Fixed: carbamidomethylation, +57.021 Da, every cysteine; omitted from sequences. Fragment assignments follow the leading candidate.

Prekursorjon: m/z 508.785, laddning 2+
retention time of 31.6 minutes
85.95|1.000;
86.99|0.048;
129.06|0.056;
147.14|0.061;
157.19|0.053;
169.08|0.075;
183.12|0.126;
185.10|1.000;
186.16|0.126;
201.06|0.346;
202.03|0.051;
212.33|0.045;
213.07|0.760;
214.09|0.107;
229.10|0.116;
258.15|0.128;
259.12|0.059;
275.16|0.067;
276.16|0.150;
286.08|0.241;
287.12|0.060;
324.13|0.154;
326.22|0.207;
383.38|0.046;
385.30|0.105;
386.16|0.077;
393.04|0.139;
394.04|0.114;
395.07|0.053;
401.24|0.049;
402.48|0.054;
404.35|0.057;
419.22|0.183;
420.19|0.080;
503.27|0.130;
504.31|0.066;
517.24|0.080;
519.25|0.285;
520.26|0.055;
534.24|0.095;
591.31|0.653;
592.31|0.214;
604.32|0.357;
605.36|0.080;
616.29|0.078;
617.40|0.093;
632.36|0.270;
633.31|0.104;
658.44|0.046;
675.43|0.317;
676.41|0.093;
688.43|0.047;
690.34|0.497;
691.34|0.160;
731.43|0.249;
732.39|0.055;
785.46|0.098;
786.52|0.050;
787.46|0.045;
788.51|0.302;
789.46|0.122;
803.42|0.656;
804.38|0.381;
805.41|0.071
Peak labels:
85.95: imm. L/I
129.06: y1-H2O
147.14: y1
201.06: a2
229.10: b2
258.15: y2-NH3
275.16: y2
324.13: b3-H2O
404.35: y3
517.24: y4
604.32: y5
605.36: y5+i
658.44: y6-NH3
675.43: y6
676.41: y6+i
788.51: y7
789.46: y7+i
Putative peptide: EVLASLEQK
How sure: very strong
Modifications: none
Explained intensity: 29%
Backbone bonds with an ion: 7 of 8
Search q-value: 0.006
Source protein: Actin filament-associated protein 1-like 2 (AFAP1L2, Q8N4X5)
Measured neutral mass: 1015.555 Da

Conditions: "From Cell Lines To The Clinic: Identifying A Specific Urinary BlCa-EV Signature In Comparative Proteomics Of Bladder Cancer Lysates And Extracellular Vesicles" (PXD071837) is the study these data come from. Source organism: Homo sapiens. Protease: trypsin. The instrument was Orbitrap Eclipse, and the fragmentation method was HCD. MS2 resolution: low (0.5 m/z tolerance).